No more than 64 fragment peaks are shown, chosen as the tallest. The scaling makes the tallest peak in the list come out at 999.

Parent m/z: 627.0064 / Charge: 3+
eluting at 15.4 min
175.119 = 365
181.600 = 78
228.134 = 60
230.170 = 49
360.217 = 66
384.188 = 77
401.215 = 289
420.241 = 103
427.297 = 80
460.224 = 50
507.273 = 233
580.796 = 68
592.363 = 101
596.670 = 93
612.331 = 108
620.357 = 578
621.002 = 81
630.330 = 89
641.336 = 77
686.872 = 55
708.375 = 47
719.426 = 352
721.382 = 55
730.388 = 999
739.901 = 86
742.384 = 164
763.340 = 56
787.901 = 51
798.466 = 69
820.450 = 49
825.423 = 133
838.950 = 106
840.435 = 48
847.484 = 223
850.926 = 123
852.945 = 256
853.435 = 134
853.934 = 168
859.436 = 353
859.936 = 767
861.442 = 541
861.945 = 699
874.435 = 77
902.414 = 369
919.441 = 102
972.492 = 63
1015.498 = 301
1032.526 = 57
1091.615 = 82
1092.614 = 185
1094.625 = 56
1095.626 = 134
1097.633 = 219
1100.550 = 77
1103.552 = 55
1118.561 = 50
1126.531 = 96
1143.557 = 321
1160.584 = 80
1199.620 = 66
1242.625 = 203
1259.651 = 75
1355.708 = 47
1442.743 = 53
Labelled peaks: 730.388 [y12^2] | 620.357 [b3] | 902.414 [y7-NH3] | 175.119 [y1] | 719.426 [b4] | 1143.557 [y9-NH3] | 1015.498 [y8-NH3] | 401.215 [y3] | 852.945 [b12^2] | 507.273 [b2] | 847.484 [b5] | 1242.625 [y10-NH3] | 742.384 [y6-NH3] | 420.241 [b1] | 919.441 [y7] | 592.363 [a3] | 630.330 [y10^2] | 739.901 [b10^2] | 621.002 [p-H2O^3] | 1160.584 [y9] | 384.188 [y3-NH3] | 641.336 [y5-NH3] | 1259.651 [y10] | 580.796 [y9^2] | 228.134 [VQ internal] | 1032.526 [y8] | 721.382 [y12-H2O^2] | 686.872 [y11^2] | 1442.743 [y12-NH3] | 460.224 [y7^2] | 1355.708 [y11-NH3]
Best hit: (+304.21)-DSIVQLC(+57.02)TTRPER, 99%
Formula: C72[13C]7H136N22[15N]2O26S | Monoisotopic mass: 1877.9954 Da | Precursor mass error: +1.1 ppm | Backbone bonds with an ion: 8 of 12 | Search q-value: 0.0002 | Species: Mus musculus | Neutral mass: 1877.997 Da

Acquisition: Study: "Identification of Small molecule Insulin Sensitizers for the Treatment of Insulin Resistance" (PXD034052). The sample was sourced from Mus musculus. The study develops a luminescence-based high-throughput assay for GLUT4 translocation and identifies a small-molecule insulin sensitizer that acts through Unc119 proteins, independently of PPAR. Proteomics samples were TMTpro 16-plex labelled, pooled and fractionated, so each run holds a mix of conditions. Sample conditions: multiplex: pooled TMTpro-16plex channels of mixed experimental conditions. Digestion was done with trypsin. Data were collected with HCD fragmentation on Orbitrap Eclipse.